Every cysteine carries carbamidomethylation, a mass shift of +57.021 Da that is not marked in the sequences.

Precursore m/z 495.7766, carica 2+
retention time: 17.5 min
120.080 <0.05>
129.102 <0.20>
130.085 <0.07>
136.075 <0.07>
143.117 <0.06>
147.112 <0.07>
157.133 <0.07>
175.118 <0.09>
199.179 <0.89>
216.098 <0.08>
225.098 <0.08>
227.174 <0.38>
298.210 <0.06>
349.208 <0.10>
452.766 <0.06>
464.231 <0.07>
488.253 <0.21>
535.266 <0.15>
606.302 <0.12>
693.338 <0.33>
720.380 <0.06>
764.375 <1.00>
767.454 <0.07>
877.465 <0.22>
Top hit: LLASAADTTK
Probability: 99%
PTMs: none; Calculated mass: 989.5393 Da; Precursor mass error: -0.7 ppm; Explained intensity: 80%; Source protein: Probable calcium-binding mitochondrial carrier K02F3.2 (K02F3.2, Q21153); Position in protein: 100-109; Species: Caenorhabditis elegans; Order not shown by the fragments: none
Peak identities:
129.10  y1-H2O
130.09  y1-NH3
147.11  y1
199.18  a2
227.17  b2
298.21  b3
349.21  y3
464.23  y4
535.27  y5
606.30  y6
693.34  y7
764.38  y8
877.47  y9

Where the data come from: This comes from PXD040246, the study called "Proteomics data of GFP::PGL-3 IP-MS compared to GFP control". Sample organism: Caenorhabditis elegans. Recorded for this sample: material: embryos; treatment: heat stress (26 °C); extract: GFP-Trap immunoprecipitation. Protease: trypsin. Spectra were acquired by HCD fragmentation; the instrument was Orbitrap Exploris 480.